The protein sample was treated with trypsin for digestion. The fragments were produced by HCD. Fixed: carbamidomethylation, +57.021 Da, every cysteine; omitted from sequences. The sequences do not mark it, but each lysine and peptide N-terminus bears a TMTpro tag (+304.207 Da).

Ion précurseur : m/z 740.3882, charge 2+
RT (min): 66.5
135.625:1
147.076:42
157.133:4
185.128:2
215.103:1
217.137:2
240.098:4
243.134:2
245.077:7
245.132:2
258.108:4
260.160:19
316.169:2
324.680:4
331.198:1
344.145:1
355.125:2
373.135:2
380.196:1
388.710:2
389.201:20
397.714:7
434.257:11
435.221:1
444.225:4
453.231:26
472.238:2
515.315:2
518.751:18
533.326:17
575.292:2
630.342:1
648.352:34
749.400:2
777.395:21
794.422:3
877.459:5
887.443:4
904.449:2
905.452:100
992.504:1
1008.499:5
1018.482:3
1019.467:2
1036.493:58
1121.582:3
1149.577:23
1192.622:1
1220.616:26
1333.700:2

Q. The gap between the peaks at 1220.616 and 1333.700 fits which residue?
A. Delta = 113.084; match: leucine or isoleucine (L/I) (residue mass 113.084).

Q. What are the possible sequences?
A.
- EVDEQMLAIQ (prob. 0.99)

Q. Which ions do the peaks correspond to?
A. 905.452 -> b5; 1036.493 -> b6; 147.076 -> y1; 648.352 -> b3; 1220.616 -> b8; 1149.577 -> b7; 777.395 -> b4; 260.160 -> y2; 533.326 -> b2; 434.257 -> b1; 245.077 -> internal DE; 1008.499 -> a6; 877.459 -> a5; 258.108 -> internal EQ; 887.443 -> b5-H2O; 240.098 -> internal EQ-H2O; 444.225 -> internal QMLA; 157.133 -> internal LA-CO; 1121.582 -> a7; 1018.482 -> b6-H2O; 217.137 -> internal ML-CO; 373.135 -> internal DEQ; 185.128 -> internal LA; 1333.700 -> b9; 1019.467 -> b6-NH3; 245.132 -> internal ML; 316.169 -> internal MLA; 355.125 -> internal DEQ-H2O; 749.400 -> a4; 243.134 -> y2-NH3; 515.315 -> b2-H2O; 1192.622 -> a8; 344.145 -> internal VDE; 331.198 -> y3; 630.342 -> b3-H2O; 215.103 -> internal VD

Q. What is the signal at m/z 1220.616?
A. Peak at m/z 1220.616, assigned b8: the first 8 residues (EVDEQMLA), charge 1+.

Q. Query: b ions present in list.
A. b1, b2, b3, b4, b5, b6, b7, b8 and b9.